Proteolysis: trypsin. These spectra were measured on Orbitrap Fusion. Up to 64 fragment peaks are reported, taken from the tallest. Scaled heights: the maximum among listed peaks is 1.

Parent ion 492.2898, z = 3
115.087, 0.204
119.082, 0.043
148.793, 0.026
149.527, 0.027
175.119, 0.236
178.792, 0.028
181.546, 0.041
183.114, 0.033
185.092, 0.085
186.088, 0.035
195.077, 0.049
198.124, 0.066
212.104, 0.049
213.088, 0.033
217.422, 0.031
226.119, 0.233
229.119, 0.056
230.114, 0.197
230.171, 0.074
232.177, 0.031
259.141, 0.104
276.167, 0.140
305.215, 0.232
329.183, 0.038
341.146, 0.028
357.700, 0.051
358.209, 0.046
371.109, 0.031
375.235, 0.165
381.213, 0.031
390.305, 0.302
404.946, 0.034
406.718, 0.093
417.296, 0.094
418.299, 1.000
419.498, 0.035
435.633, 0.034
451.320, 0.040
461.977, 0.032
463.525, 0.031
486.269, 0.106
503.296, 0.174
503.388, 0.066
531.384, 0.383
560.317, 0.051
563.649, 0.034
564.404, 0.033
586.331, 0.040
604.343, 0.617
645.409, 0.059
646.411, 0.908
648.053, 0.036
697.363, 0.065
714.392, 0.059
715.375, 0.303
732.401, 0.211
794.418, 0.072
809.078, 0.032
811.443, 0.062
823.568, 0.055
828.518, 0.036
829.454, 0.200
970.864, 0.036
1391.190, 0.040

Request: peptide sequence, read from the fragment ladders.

With a charge of 3+, the precursor at m/z 492.2898 amounts to 1473.848 Da as a neutral molecule.

y series read C-terminus first; origin at water plus a proton (19.018):
y1 175.119: +156.101 = R
y2 276.167: +101.048 = T
y3 375.235: +99.068 = V
y4 503.296: +128.061 = Q
y5 604.343: +101.047 = T
y6 732.401: +128.058 = Q
y7 829.454: +97.053 = P
Final y -> MH+: 645.40 = a gap of unknown composition

b series, N-terminal end first, starting from the mass of a proton (1.007):
b1 418.299: +417.292 = L/I with the terminal +304.21
b2 531.384: +113.085 = L/I
b3 646.411: +115.027 = D

Assigned peptide (tmtpro)-LIDPQTQVTR, theoretical mass 1473.848 Da. These steps cannot tell L from I.

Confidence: 99%
Fragment matches: 175.119 y1 | 185.092 int(DP-CO) | 198.124 int(PQ-CO) | 212.104 int(QT-H2O) | 213.088 int(DP) | 226.119 int(PQ) | 229.119 int(ID) | 230.114 int(QT) | 259.141 y2-NH3 | 276.167 y2 | 305.215 cleaved tag | 329.183 int(TQV) | 341.146 int(DPQ) | 357.700 y6-H2O(2+) | 358.209 y3-NH3 | 375.235 y3 | 390.305 a1 | 406.718 y7-NH3(2+) | 418.299 b1 | 486.269 y4-NH3 | 503.296 y4 | 503.388 a2 | 531.384 b2 | 586.331 y5-H2O | 604.343 y5 | 646.411 b3 | 714.392 y6-H2O | 715.375 y6-NH3 | 732.401 y6 | 811.443 y7-H2O | 829.454 y7